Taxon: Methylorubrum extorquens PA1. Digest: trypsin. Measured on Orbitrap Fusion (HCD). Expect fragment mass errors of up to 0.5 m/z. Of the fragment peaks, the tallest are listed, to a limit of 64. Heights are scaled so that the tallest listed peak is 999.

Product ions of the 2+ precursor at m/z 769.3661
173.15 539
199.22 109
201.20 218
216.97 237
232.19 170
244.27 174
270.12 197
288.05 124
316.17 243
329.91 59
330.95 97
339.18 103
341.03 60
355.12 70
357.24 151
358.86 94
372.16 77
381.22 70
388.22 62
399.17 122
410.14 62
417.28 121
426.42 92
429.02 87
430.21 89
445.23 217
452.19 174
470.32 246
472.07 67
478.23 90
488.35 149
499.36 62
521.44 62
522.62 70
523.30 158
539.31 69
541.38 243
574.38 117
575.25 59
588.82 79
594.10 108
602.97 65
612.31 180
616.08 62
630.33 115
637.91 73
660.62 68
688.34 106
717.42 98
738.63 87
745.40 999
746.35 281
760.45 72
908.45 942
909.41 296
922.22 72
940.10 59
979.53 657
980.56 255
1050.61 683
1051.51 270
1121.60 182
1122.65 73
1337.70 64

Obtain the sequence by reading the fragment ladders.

The 2+ precursor ion, m/z 769.3661, has neutral mass 1536.718 Da.

y-ion ladder, read starting at the C-terminus, from H2O plus a proton (19.018):
y2 232.19: +213.17 = a gap that may be G + R, or N + V (this step gives no order)
y ion 388.22: +156.03 = a gap that may be R, or G + V (this step gives no order)
y ion 445.23: +57.01 = G
y ion 574.38: +129.15 = E
y ion 688.34: +113.96 = N
y ion 745.40: +57.06 = G
y ion 908.45: +163.05 = Y
y ion 979.53: +71.08 = A
y ion 1050.61: +71.08 = A
y ion 1121.60: +70.99 = A
y ion 1337.70: +216.10 = a gap that may be D + T, or E + S (this step gives no order)
Going from the last y ion to the whole peptide (MH+): 200.02 = a gap that may be A + E, or L/I + S, or T + V (this step gives no order)

b series from the N-terminal end, starting value H+ (1.007):
b2 201.20: +200.19 = a gap that may be A + E, or L/I + S, or T + V (this step gives no order)
b3 316.17: +114.97 = D
b4 417.28: +101.11 = T
b5 488.35: +71.07 = A
b7 630.33: +141.98 = a mass that would fit A + A

These steps get as far as [200.19 Da]DTAAAYGNEG[156.03 Da][213.17 Da], leaving the gaps open.

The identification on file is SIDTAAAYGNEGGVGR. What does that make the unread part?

Gap 200.19 -> SI (200.116)
Gap 156.03 -> GV (156.090)
Gap 213.17 -> GR (213.123)
The whole peptide comes to 1536.717 Da, against 1536.718 measured.

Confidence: 99%
Assignments: a2 173.15 | b2 201.20 | y2 232.19 | b3 316.17 | y4 388.22 | b4-H2O 399.17 | b4 417.28 | y5 445.23 | b5-H2O 470.32 | b5 488.35 | b6-H2O 541.38 | y6 574.38 | y6 isotope 575.25 | y13-H2O²⁺ 602.97 | b7-H2O 612.31 | b7 630.33 | y7 688.34 | y8 745.40 | y8 isotope 746.35 | precursor-H2O²⁺ 760.45 | y9 908.45 | y9 isotope 909.41 | y10 979.53 | y10 isotope 980.56 | y11 1050.61 | y11 isotope 1051.51 | y12 1121.60 | y14 1337.70